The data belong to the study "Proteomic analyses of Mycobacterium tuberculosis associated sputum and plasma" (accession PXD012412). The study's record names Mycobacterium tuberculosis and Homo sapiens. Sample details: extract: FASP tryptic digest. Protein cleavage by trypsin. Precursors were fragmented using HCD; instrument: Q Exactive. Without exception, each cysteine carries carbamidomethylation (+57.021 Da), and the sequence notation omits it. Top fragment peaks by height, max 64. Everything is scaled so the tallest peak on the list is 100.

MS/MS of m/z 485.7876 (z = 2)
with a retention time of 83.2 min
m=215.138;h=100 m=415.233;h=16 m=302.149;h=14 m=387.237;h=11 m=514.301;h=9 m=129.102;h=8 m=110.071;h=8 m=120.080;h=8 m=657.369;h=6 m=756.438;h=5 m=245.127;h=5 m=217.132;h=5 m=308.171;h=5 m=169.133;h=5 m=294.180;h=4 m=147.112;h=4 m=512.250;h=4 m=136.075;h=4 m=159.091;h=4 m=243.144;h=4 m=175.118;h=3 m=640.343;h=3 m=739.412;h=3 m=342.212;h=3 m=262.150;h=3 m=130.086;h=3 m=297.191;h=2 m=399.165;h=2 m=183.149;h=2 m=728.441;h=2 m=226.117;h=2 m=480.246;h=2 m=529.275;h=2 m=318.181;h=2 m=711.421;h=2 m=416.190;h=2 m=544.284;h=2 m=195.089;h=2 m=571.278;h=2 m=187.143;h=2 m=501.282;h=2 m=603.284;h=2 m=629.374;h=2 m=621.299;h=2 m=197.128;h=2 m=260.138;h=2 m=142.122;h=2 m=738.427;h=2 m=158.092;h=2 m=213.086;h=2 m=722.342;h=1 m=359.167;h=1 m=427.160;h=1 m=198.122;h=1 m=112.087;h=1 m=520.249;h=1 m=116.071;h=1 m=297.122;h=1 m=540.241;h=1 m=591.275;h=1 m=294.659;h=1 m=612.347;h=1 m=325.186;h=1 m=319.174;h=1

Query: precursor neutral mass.
969.561 Da [(m/z − 1.00728) × 2].

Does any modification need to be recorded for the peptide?
Modifications to report: none.

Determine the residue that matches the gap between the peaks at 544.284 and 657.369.
Subtraction gives 113.085, which matches the residue mass of leucine or isoleucine (L/I) (113.084).

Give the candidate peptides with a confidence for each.
KNPFGLVPV
Estimated confidence: 95%

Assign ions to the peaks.
120.080 (imm. F), 197.128 (y2-H2O+), 215.138 (y2+), 217.132 (int PF-CO), 226.117 (b2-NH3+), 243.144 (b2+), 245.127 (int PF), 302.149 (int PFG), 318.181 (int FGL), 359.167 (int NPF), 415.233 (int PFGL), 416.190 (int NPFG), 514.301 (int PFGLV), 544.284 (b5+), 629.374 (a6+), 640.343 (b6-NH3+), 657.369 (b6+), 728.441 (a7+), 738.427 (b7-H2O+), 739.412 (b7-NH3+), 756.438 (b7+)

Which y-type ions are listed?
y2.